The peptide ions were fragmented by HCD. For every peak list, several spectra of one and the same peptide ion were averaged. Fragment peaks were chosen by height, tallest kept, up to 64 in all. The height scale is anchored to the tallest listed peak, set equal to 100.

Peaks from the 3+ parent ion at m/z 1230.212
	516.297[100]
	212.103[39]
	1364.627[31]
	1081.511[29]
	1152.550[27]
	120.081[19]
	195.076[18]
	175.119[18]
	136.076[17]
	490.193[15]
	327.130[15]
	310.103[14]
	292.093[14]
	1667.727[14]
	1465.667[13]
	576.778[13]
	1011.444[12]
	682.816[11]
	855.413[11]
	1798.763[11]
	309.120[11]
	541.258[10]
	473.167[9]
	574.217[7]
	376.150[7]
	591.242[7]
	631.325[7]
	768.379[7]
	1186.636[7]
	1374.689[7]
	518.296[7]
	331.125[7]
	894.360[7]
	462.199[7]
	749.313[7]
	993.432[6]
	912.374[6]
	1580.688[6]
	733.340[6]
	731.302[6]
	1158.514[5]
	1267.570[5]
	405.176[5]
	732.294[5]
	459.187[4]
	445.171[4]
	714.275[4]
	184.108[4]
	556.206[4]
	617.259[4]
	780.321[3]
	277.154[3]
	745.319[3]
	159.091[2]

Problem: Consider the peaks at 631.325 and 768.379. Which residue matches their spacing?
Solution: The gap is 137.054, which matches histidine (H), residue mass 137.059.

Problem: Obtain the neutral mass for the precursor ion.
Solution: By the relation M = (m/z − 1.00728) × 3, M is 3687.614 Da.

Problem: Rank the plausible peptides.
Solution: NPDYTGTYVFTNDFAALMSDTPDAPESHDPLMR
Confidence: almost certain, 99%

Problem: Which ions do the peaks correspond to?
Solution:
| m/z | ion |
|---|---|
| 120.081 | imm F |
| 136.076 | imm Y |
| 175.119 | y1+ |
| 184.108 | a2+ |
| 195.076 | b2-NH3+ |
| 212.103 | b2+ |
| 309.120 | b3-H2O+ |
| 310.103 | b3-NH3+ |
| 327.130 | b3+ |
| 331.125 | internal TND |
| 376.150 | internal PDY |
| 405.176 | internal DFAA |
| 462.199 | a4+ |
| 473.167 | b4-NH3+ |
| 490.193 | b4+ |
| 516.297 | y4+ |
| 541.258 | y9++ |
| 574.217 | b5-NH3+ |
| 576.778 | y10++ |
| 591.242 | b5+ |
| 631.325 | y5+ |
| 682.816 | y12++ |
| 731.302 | b7-H2O+ |
| 732.294 | b7-H2O+ M+1 |
| 733.340 | y13++ |
| 749.313 | b7+ |
| 768.379 | y6+ |
| 855.413 | y7+ |
| 894.360 | b8-H2O+ |
| 912.374 | b8+ |
| 993.432 | b9-H2O+ |
| 1011.444 | b9+ |
| 1081.511 | y9+ |
| 1152.550 | y10+ |
| 1158.514 | b10+ |
| 1267.570 | y11+ |
| 1364.627 | y12+ |
| 1465.667 | y13+ |
| 1580.688 | y14+ |
| 1667.727 | y15+ |
| 1798.763 | y16+ |

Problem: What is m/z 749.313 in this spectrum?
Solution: Ion: b7+. m/z: 749.313. Corresponds to the first 7 residues (NPDYTGT), charge 1+.

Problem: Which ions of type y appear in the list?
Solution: y1, y4, y5, y6, y7, y9, y10, y11, y12, y13, y14, y15 and y16.

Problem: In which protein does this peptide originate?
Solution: Galactose-1-phosphate uridylyltransferase (galT, P09148), residues 66 to 98.